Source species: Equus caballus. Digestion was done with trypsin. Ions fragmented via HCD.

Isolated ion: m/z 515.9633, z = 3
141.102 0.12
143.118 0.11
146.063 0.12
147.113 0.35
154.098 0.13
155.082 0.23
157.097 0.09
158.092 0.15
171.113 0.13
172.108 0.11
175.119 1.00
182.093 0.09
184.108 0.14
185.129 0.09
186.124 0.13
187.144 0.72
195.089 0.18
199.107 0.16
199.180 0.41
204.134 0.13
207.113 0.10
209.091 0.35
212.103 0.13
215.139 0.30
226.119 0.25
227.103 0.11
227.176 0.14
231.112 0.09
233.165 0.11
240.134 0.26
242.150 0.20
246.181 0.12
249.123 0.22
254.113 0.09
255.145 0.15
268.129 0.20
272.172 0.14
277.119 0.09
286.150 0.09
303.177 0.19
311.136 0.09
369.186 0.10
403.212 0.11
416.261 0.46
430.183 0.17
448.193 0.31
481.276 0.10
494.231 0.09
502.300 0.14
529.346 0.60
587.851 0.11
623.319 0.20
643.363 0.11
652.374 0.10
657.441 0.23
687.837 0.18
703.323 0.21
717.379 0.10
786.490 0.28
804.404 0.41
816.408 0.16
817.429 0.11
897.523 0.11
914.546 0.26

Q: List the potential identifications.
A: NKEFLQEKLLQR [99%]

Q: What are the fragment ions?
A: 158.092 = y1-NH3, 175.119 = y1, 226.119 = b2-NH3, 286.150 = y2-NH3, 303.177 = y2, 416.261 = y3, 529.346 = y4, 587.851 = y9(2+), 643.363 = y10-H2O(2+), 652.374 = y10(2+), 657.441 = y5, 786.490 = y6, 897.523 = y7-NH3, 914.546 = y7

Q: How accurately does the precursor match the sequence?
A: Error in ppm: +0.4 (calculated m/z 515.9631).

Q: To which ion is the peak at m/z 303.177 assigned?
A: It is y2 at m/z 303.177: the last 2 residues (QR), charge 1+.